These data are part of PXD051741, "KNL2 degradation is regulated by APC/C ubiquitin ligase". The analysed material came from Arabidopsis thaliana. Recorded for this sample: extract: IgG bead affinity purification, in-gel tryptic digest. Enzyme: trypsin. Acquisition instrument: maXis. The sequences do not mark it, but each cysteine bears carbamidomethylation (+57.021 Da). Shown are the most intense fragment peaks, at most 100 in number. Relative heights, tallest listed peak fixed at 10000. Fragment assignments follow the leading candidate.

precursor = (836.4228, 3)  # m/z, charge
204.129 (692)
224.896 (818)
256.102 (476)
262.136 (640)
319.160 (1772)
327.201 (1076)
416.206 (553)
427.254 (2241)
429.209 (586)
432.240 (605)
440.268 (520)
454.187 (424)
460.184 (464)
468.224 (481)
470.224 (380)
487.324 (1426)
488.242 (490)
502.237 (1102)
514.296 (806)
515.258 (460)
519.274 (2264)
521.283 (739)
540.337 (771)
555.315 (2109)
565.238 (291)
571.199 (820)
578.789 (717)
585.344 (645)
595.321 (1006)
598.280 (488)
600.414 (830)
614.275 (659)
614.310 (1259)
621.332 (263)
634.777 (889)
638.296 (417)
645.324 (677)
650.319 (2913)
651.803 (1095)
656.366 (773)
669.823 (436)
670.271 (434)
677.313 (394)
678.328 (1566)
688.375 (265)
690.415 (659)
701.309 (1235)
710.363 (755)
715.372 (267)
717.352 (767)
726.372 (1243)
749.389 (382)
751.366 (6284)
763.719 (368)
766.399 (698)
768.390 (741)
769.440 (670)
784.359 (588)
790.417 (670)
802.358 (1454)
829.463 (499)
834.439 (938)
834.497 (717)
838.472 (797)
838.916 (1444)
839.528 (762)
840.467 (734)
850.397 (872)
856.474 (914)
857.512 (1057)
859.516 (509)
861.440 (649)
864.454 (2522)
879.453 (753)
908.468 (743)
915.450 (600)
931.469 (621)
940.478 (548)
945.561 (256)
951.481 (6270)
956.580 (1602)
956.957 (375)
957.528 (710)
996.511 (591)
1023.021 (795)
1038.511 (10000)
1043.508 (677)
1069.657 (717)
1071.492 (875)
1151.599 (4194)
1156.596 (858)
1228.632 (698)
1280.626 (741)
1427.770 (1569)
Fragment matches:
  262.136 y2
  319.160 y3
  427.254 b4
  432.240 y4
  519.274 y5
  555.315 b5
  650.319 y6
  656.366 b6
  751.366 y7
  769.440 b7
  838.472 b8-H2O
  856.474 b8
  864.454 y8
  951.481 y9
  1038.511 y10
  1151.599 y11
  1156.596 b11
  1280.626 y12
Proposed peptide: AELLQTLSDANAELSSLTMSLGDK - 99%
Modifications: none
Molecular formula: C105H179N27O41S
Cleavages seen: 17 of 23
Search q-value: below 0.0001
Neutral mass: 2506.247 Da